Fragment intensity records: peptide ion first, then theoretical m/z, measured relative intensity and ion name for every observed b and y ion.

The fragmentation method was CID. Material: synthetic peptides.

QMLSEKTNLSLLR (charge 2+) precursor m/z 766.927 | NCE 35
816.494:100 <y7>
637.377:68 <y11²⁺>
944.589:61 <y8>
1160.663:57 <y10>
715.446:38 <y6>
1273.747:31 <y11>
488.319:29 <y4>
1073.631:26 <y9>
702.898:21 <y12²⁺>
580.835:18 <y10²⁺>
601.403:17 <y5>
373.190:13 <b3>
401.287:11 <y3>
472.798:10 <y8²⁺>
1045.535:9 <b9>
717.360:7 <b6>
1358.735:7 <b12>
589.265:6 <b5>
460.222:6 <b4>
818.408:5 <b7>
260.106:5 <b2>
932.451:4 <b8>
537.319:4 <y9²⁺>
288.203:4 <y2>
1132.567:3 <b10>
1245.651:2 <b11>
466.729:1 <b8²⁺>
623.329:1 <b11²⁺>
523.271:1 <b9²⁺>
1404.788:1 <y12>
358.227:1 <y6²⁺>
359.184:1 <b6²⁺>

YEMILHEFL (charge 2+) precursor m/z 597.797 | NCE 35
902.480:100 <y7>
532.250:63 <b8²⁺>
293.113:53 <b2>
771.440:38 <y6>
658.356:37 <y5>
545.272:29 <y4>
1063.492:28 <b8>
424.154:21 <b3>
916.423:18 <b7>
537.238:16 <b4>
787.381:11 <b6>
650.322:10 <b5>
279.170:8 <y2>
458.715:3 <b7²⁺>
408.213:3 <y3>
451.744:3 <y7²⁺>
1031.523:3 <y8>
516.265:2 <y8²⁺>
394.194:1 <b6²⁺>
386.224:1 <y6²⁺>
273.140:1 <y4²⁺>

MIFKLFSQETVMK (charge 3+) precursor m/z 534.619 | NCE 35
679.363:100 <y11²⁺>
735.905:30 <y12²⁺>
245.132:8 <b2>
520.295:4 <b4>
822.403:3 <y7>
607.312:3 <y5>
478.269:3 <y4>
411.705:2 <y7²⁺>
377.222:2 <y3>
605.829:2 <y10²⁺>
728.372:2 <b12²⁺>
485.239:2 <y8²⁺>
498.273:1 <b8²⁺>
780.448:1 <b6>
562.794:1 <b9²⁺>
368.189:1 <y6²⁺>
613.318:1 <b10²⁺>
434.243:1 <b7²⁺>
1082.555:1 <y9>
633.379:1 <b5>
662.852:1 <b11²⁺>
392.200:1 <b3>
969.471:1 <y8>
867.480:1 <b7>
317.193:1 <b5²⁺>
278.153:1 <y2>
390.727:1 <b6²⁺>
189.114:1 <y3²⁺>
304.160:1 <y5²⁺>
1225.629:1 <b10>
1324.697:1 <b11>
995.538:1 <b8>

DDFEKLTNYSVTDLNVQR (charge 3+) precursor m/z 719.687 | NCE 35
845.448:100 <y7>
927.941:67 <b16²⁺>
707.330:62 <b12²⁺>
991.971:55 <b17²⁺>
516.278:54 <y9²⁺>
516.289:54 <y4>
764.844:47 <b13²⁺>
821.386:45 <b14²⁺>
744.400:43 <y6>
629.373:36 <y5>
607.272:21 <b10²⁺>
963.442:20 <b8>
423.227:17 <y7²⁺>
944.516:17 <y8>
849.399:17 <b7>
656.806:16 <b11²⁺>
1126.505:16 <b9>
705.355:16 <y12²⁺>
402.246:15 <y3>
303.178:14 <y2>
597.809:12 <y10²⁺>
1031.548:11 <y9>
878.407:11 <b15²⁺>
1312.606:11 <b11>
635.267:11 <b5>
472.762:10 <y8²⁺>
1213.537:10 <b10>
507.172:10 <b4>
654.831:9 <y11²⁺>
563.756:8 <b9²⁺>
748.351:6 <b6>
890.465:5 <y15²⁺>
761.897:4 <y13²⁺>
1021.513:4 <y17²⁺>
482.225:3 <b8²⁺>
1194.611:2 <y10>
315.190:2 <y5²⁺>
378.130:2 <b3>
372.704:2 <y6²⁺>
231.061:2 <b2>
318.137:1 <b5²⁺>
1413.653:1 <b12>
374.679:1 <b6²⁺>
1528.680:1 <b13>
1641.764:1 <b14>
1854.876:1 <b16>
1308.654:1 <y11>
1409.702:1 <y12>

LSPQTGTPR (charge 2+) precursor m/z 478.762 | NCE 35
378.704:100 <y7²⁺>
756.400:7 <y7>
201.123:2 <b2>
531.289:2 <y5>
430.241:2 <y4>
272.172:2 <y2>
422.220:2 <y8²⁺>
373.219:1 <y3>
685.352:1 <b7>
527.282:1 <b5>
426.235:1 <b4>
584.304:1 <b6>
659.347:1 <y6>
843.432:1 <y8>
175.119:1 <y1>
298.176:1 <b3>
266.148:1 <y5²⁺>
330.177:1 <y6²⁺>
782.404:1 <b8>

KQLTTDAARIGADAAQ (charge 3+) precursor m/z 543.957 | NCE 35
742.397:100 <b15²⁺>
706.878:18 <b14²⁺>
532.236:6 <y6>
671.360:4 <b13²⁺>
578.328:3 <b11²⁺>
758.404:3 <b7>
613.846:3 <b12²⁺>
751.384:2 <y15²⁺>
493.275:2 <b9²⁺>
218.114:2 <y2>
529.765:2 <y11²⁺>
687.355:1 <y14²⁺>
687.367:1 <b6>
630.813:1 <y13²⁺>
404.178:1 <y4>
475.215:1 <y5>
436.733:1 <y9²⁺>
645.320:1 <y7>
472.251:1 <y10²⁺>
572.340:1 <b5>
289.151:1 <y3>
829.441:1 <b8>
401.214:1 <y8²⁺>
370.245:1 <b3>
257.161:1 <b2>
943.496:1 <y10>
801.421:1 <y8>
580.289:1 <y12²⁺>
344.187:1 <b6²⁺>
549.817:1 <b10²⁺>
286.674:1 <b5²⁺>
985.543:1 <b9>

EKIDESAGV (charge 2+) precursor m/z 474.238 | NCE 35
333.177:100 <y4>
175.108:73 <y2>
690.330:47 <y7>
577.246:37 <y6>
773.368:35 <b7>
462.219:28 <y5>
830.389:23 <b8>
615.298:21 <b5>
246.145:18 <y3>
486.256:13 <b4>
371.229:10 <b3>
702.330:7 <b6>
415.698:6 <b8²⁺>
258.145:4 <b2>
409.716:2 <y8²⁺>
387.187:1 <b7²⁺>
818.425:1 <y8>
308.153:1 <b5²⁺>

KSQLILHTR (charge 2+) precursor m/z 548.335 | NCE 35
413.226:100 <y3>
484.288:90 <y8²⁺>
526.310:81 <y4>
967.568:44 <y8>
639.394:37 <y5>
752.478:34 <y6>
880.536:29 <y7>
344.193:20 <b3>
570.361:15 <b5>
921.552:14 <b8>
683.445:13 <b6>
457.277:13 <b4>
461.279:12 <b8²⁺>
175.119:11 <y1>
820.504:9 <b7>
216.134:9 <b2>
276.167:9 <y2>
376.742:5 <y6²⁺>
342.226:4 <b6²⁺>
320.200:2 <y5²⁺>
229.142:2 <b4²⁺>

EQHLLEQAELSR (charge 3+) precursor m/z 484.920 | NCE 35
504.278:100 <y4>
375.235:99 <y3>
575.315:90 <y5>
473.254:61 <y8²⁺>
475.241:56 <b8²⁺>
439.722:48 <b7²⁺>
262.151:34 <y2>
539.762:29 <b9²⁺>
352.190:22 <y6²⁺>
288.161:22 <y5²⁺>
703.373:21 <y6>
750.378:15 <b6>
621.336:14 <b5>
596.304:11 <b10²⁺>
416.712:9 <y7²⁺>
175.119:7 <y1>
258.108:6 <b2>
878.437:6 <b7>
639.820:5 <b11²⁺>
311.171:4 <b5²⁺>
252.642:4 <y4²⁺>
949.474:3 <b8>
508.251:3 <b4>
598.325:2 <y10²⁺>
832.416:2 <y7>
395.167:2 <b3>
529.796:1 <y9²⁺>
198.087:1 <b3²⁺>
188.121:1 <y3²⁺>
1078.516:1 <b9>

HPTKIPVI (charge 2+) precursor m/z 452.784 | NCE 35
387.237:100 <b7²⁺>
384.255:72 <y7²⁺>
767.503:42 <y7>
235.119:23 <b2>
328.223:17 <y3>
670.450:11 <y6>
577.346:9 <b5>
441.307:7 <y4>
337.703:5 <b6²⁺>
773.467:3 <b7>
569.402:2 <y5>
464.262:2 <b4>
231.170:1 <y2>
336.167:1 <b3>
132.102:1 <y1>
674.398:1 <b6>
232.634:1 <b4²⁺>
285.205:1 <y5²⁺>
289.176:1 <b5²⁺>

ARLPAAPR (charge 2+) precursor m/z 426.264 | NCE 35
511.299:100 <y5>
580.357:76 <b6>
624.383:71 <y6>
255.163:34 <b5²⁺>
228.146:30 <b2>
256.153:19 <y5²⁺>
677.409:13 <b7>
175.119:13 <y1>
341.230:10 <b3>
272.172:10 <y2>
414.246:9 <y4>
509.319:9 <b5>
343.209:6 <y3>
390.746:6 <y7²⁺>
339.208:1 <b7²⁺>
290.682:1 <b6²⁺>
438.282:1 <b4>
219.645:1 <b4²⁺>

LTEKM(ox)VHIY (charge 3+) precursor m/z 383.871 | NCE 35
484.765:100 <b8²⁺>
518.760:87 <y8²⁺>
468.236:50 <y7²⁺>
182.081:39 <y1>
428.223:20 <b7²⁺>
215.139:9 <b2>
295.165:6 <y2>
403.715:3 <y6²⁺>
310.160:2 <b5²⁺>
339.668:2 <y5²⁺>
472.277:1 <b4>
432.224:1 <y3>
359.694:1 <b6²⁺>
531.293:1 <y4>
678.328:1 <y5>
344.182:1 <b3>
619.312:1 <b5>
855.439:1 <b7>
806.423:1 <y6>
236.642:1 <b4²⁺>
718.380:1 <b6>
266.150:1 <y4²⁺>

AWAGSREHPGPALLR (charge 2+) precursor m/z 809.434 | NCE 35
723.451:100 <y7>
895.417:90 <b8>
645.357:80 <y12²⁺>
860.510:75 <y8>
609.294:48 <b12²⁺>
758.358:45 <b7>
1443.749:43 <b14>
989.553:37 <y9>
629.315:36 <b6>
680.876:32 <y13²⁺>
722.378:32 <b14²⁺>
665.836:31 <b13²⁺>
569.377:28 <y5>
473.214:26 <b5>
626.398:18 <y6>
573.331:17 <y10²⁺>
258.124:14 <b2>
401.287:14 <y3>
362.229:14 <y7²⁺>
288.203:12 <y2>
1217.581:11 <b12>
1049.491:11 <b10>
525.249:10 <b10²⁺>
992.470:10 <b9>
386.182:8 <b4>
472.324:8 <y4>
1232.686:7 <y11>
1330.665:7 <b13>
329.161:7 <b3>
448.212:6 <b8²⁺>
1145.654:5 <y10>
1146.544:5 <b11>
495.280:5 <y9²⁺>
1289.707:4 <y12>
1360.744:3 <y13>
1546.824:1 <y14>